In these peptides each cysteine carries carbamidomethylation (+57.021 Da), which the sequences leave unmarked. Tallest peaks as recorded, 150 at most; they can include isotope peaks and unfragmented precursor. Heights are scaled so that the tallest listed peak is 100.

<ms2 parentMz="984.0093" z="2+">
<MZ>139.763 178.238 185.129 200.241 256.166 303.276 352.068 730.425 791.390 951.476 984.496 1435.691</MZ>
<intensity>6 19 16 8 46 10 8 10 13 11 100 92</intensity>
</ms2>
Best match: LAALYPEFSAISNADVTGK
Assignment confidence: 60%
Observed mass: 1966.004 Da
Ion assignments:
* 791.390 = y8
* 1435.691 = y14
* 185.129 = b2 +LA
* 256.166 = b3 +A

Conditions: Species listed for the study: Spodoptera frugiperda and Trichoplusia ni. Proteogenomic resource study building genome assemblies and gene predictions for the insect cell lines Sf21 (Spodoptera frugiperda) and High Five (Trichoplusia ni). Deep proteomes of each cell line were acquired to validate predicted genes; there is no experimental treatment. The sample: strain: High Five; material: cells; extract: tryptic peptides, high pH reversed-phase prefractionated; method: MaxQuant Andromeda peak list, HCD FTMS. Proteins were subjected to digestion with trypsin. Fragment m/z values are singly charged equivalents where a charge could be assigned, and as recorded otherwise.